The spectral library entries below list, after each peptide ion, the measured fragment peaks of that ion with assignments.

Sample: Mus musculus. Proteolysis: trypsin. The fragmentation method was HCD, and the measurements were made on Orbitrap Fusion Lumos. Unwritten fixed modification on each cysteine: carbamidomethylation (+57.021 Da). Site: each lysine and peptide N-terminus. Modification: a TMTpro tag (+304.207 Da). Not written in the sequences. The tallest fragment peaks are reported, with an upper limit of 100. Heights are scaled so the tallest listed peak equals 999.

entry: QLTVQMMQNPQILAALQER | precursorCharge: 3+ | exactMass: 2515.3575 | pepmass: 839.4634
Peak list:
101.071 66 imm Q;
104.053 173 imm M;
110.071 88;
157.097 131;
167.081 203;
172.115 166;
173.128 82;
175.119 72 y1;
178.261 296;
185.092 222;
199.180 43;
201.124 76;
217.137 916;
225.098 47;
226.082 41;
226.119 148;
228.135 47;
230.170 166;
245.132 619;
251.150 43;
260.106 44;
280.166 145;
298.176 54;
305.215 118 whole tag;
306.108 59;
315.201 54;
339.203 60;
355.197 91;
358.216 96;
364.735 146;
373.740 36;
388.288 66;
419.141 48;
432.221 37 y3;
433.273 133 b1;
437.770 52;
440.286 96;
450.317 41;
451.320 920;
459.801 236;
468.282 48;
490.841 47;
503.290 39;
514.203 121;
545.307 59 y4;
546.355 128 b2;
564.404 253;
585.278 65;
613.274 140;
616.342 75 y5;
620.423 44;
621.425 999;
627.290 47;
629.394 100 b3-H2O;
631.291 42;
647.406 239 b3;
687.376 128 y6;
698.359 51;
726.358 91;
728.463 47 b4-H2O;
734.511 304;
746.474 125 b4;
768.353 61;
794.910 38;
800.464 166 y7;
821.540 206;
831.526 45;
841.384 48;
855.385 47;
874.532 243 b5;
875.421 53;
900.585 48;
913.549 119 y8;
918.594 856;
1005.571 53 b6;
1006.577 85;
1042.603 37;
1055.443 37;
1057.454 77;
1073.449 91;
1125.564 88;
1137.613 67;
1138.657 218 y10;
1139.662 310;
1144.491 163;
1215.563 52;
1243.548 94;
1253.700 67;
1254.706 68;
1257.573 83;
1265.671 44;
1356.637 49;
1381.749 41;
1430.662 46;
1474.701 46;
1501.696 133;
1525.798 39;
1573.773 36;
1600.766 104;
1601.765 118
How sure: 99%

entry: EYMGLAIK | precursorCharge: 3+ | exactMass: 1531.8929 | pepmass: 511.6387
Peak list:
104.053 84 imm M;
110.071 13;
120.081 43;
136.076 47 imm Y;
143.118 40 int(GL-CO);
157.134 104 int(LA-CO);
171.113 21 int(GL);
178.256 28;
178.266 25;
185.129 26 int(LA);
230.170 69;
242.149 11 int(GLA);
282.705 26 y2 2+;
305.215 58 whole tag;
323.226 20;
364.684 24;
374.718 17;
388.289 22;
392.248 10;
393.194 30;
406.262 24 a1;
419.257 28;
434.257 180 b1;
434.291 11 y1-NH3;
450.318 29;
451.320 901 y1;
461.305 13;
532.340 16;
562.352 11;
563.402 14;
564.404 370 y2;
569.327 45 a2;
579.309 37 b2-H2O;
592.360 11;
596.318 13;
597.321 334 b2;
598.388 23;
603.379 14;
635.442 206 y3;
700.367 26 a3;
728.361 144 b3;
757.389 18 a4;
784.380 36;
785.383 999 b4;
805.548 19 y5;
822.450 24;
870.473 66 a5;
898.467 200 b5;
941.510 11 a6;
969.504 142 b6
How sure: 99%

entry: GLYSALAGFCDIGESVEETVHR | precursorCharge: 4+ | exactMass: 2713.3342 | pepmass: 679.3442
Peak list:
101.474 34;
104.826 36;
120.081 294 imm F;
125.788 48;
136.076 227 imm Y;
139.758 65;
141.180 49;
142.528 65;
148.685 54;
153.777 51;
154.019 55;
157.133 51;
163.300 53;
175.119 191 y1;
177.103 90;
178.257 664;
178.267 387;
180.673 60;
221.561 80;
233.092 77;
250.525 58;
269.077 60;
276.065 318 int(CD);
305.214 82 whole tag;
312.178 116 y2;
354.206 336;
356.584 67;
362.236 74 b1;
383.910 64;
388.739 67;
389.149 128 int(CDI);
389.725 270;
411.245 65 y3;
423.131 86 int(FCD);
423.255 86;
451.321 261;
475.321 403 b2;
480.155 119 int(GFCD);
512.295 175 y4;
556.726 69;
565.358 73;
638.384 232 b3;
641.337 132 y5;
662.377 101;
685.826 89 y12 2+;
707.334 100;
707.403 545 b4-H2O;
711.842 75;
725.418 394 b4;
765.849 142 y13 2+;
768.459 134 a5;
770.380 395 y6;
778.440 122 b5-H2O;
795.454 83;
796.453 999 b5;
869.450 131 y7;
909.540 101 b6;
956.479 509 y8;
1085.523 147 y9;
1142.544 971 y10;
1255.618 104 y11;
1370.658 112 y12
How sure: 99%